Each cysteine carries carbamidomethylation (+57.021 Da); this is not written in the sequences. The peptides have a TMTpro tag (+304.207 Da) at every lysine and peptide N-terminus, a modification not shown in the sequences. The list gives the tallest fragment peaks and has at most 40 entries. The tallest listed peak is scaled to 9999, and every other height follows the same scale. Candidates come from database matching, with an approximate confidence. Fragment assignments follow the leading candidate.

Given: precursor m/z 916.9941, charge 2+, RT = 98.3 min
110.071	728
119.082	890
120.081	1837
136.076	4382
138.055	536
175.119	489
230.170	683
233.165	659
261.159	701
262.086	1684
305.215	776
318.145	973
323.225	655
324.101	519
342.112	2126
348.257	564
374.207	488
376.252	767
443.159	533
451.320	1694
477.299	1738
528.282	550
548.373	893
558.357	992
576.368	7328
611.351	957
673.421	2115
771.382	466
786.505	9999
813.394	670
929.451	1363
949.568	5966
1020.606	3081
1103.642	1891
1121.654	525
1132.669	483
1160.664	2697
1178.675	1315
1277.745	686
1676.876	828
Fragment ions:
136.08,imm(Y)
262.09,internal TC
305.22,whole tag
324.10,y2-H2O
342.11,y2
348.26,a1
374.21,internal PIY
376.25,b1
443.16,y3
477.30,b2
548.37,a3
558.36,b3-H2O
576.37,b3
673.42,b4
786.51,b5
949.57,b6
1020.61,b7
1103.64,b8-H2O
1121.65,b8
1160.66,b9-H2O
1178.68,b9
1277.75,b10
ID: ATVPIYATGVLTCY
Estimated probability: 0.99
Competing matches: n/a
PTMs: only the fixed ones
Molecular formula: C78[13C]7H134N16[15N]2O24S
Share of listed intensity explained: 77%
Bonds covered: 12 of 13
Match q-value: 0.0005
Protein: RAB11-binding protein RELCH (Relch, A0A8I5ZRA1)
Taxon: Rattus norvegicus
Stretches of unproven order: C13-Y14

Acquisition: Source species: Rattus norvegicus. The sample: material: hippocampus; time: young adult (8 weeks old at start); tmt mix: ethanol gavage and water gavage rats; fraction: 10. The digest was prepared with trypsin. Instrument of acquisition: Q Exactive HF.